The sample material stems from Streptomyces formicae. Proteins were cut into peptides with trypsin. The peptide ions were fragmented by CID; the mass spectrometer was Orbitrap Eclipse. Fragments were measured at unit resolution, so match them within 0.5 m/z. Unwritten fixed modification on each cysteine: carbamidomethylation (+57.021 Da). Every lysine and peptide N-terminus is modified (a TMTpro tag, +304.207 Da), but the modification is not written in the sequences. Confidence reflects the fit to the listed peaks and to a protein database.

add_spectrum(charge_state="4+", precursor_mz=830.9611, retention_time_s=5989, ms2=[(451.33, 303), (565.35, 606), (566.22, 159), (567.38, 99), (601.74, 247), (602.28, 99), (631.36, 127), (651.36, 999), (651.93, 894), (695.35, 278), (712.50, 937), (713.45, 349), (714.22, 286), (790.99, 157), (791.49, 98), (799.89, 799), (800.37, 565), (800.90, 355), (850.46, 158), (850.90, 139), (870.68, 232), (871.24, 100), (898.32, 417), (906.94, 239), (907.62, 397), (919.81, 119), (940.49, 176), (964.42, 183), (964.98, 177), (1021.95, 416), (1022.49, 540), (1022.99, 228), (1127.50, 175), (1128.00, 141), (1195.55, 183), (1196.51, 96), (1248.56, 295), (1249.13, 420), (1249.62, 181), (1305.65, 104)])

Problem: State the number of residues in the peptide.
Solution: It contains 24 residues.

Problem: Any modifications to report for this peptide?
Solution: No modifications to list.

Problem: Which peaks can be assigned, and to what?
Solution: 451.33 (y1); 565.35 (y2); 566.22 (y2 M+1); 601.74 (b8^2); 651.36 (b9^2); 695.35 (y3-NH3); 712.50 (y3); 713.45 (y3 M+1); 790.99 (b12-H2O^2); 799.89 (b12^2); 850.46 (b13^2); 906.94 (b14^2); 940.49 (y5); 964.42 (b15^2); 1022.49 (b16^2); 1127.50 (b18^2); 1249.13 (b20^2); 1305.65 (b21^2)

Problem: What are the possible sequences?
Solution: VRDVEIADVPTVTIDDPLQDIFNK
Posterior probability: 99%

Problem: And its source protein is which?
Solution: ABC-type quaternary amine transporter (KY5_3073, A0A291Q8P9), residues 278 to 301.

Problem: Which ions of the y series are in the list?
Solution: y1, y2, y3 and y5.

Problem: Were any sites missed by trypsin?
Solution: The missed-cleavage count is 1, with no cut after R2.

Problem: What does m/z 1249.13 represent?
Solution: m/z 1249.13: b20^2, the first 20 residues (VRDVEIADVPTVTIDDPLQD), charge 2+.